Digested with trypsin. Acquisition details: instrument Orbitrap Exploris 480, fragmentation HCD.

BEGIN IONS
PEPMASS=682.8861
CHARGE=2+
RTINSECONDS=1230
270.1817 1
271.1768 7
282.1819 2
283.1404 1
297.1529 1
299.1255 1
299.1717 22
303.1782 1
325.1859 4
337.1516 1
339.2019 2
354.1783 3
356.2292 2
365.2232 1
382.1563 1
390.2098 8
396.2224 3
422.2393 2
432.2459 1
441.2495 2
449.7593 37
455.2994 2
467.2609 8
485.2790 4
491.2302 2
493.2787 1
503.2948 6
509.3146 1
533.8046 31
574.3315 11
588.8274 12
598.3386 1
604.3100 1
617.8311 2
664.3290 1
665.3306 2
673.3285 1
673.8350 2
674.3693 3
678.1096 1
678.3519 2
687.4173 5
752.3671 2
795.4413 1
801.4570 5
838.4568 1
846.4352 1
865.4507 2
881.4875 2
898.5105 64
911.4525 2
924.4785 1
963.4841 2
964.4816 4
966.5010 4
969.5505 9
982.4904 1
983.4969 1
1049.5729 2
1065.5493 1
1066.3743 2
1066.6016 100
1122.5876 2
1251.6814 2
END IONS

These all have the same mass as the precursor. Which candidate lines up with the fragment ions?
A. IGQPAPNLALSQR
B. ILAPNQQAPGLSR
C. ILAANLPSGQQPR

A = IGQPAPNLALSQR. b and y ions matched in the spectrum: 17 for A, 2 for B and 1 for C.

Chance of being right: 0.99
Explained peaks:
- 271.1768: a3+
- 283.1404: internal GQP
- 299.1717: b3+
- 303.1782: y2+
- 325.1859: internal PNL
- 354.1783: internal GQPA
- 390.2098: y3+
- 396.2224: b4+
- 441.2495: y8-NH3++
- 449.7593: y8++
- 467.2609: b5+
- 485.2790: y9++
- 493.2787: internal PAPNL
- 503.2948: y4+
- 533.8046: y10++
- 574.3315: y5+
- 588.8274: y11-H2O++
- 617.8311: y12-NH3++
- 674.3693: precursor-NH3++
- 678.3519: b7+
- 687.4173: y6+
- 801.4570: y7+
- 881.4875: y8-NH3+
- 898.5105: y8+
- 969.5505: y9+
- 1049.5729: y10-NH3+
- 1066.6016: y10+
- 1251.6814: y12+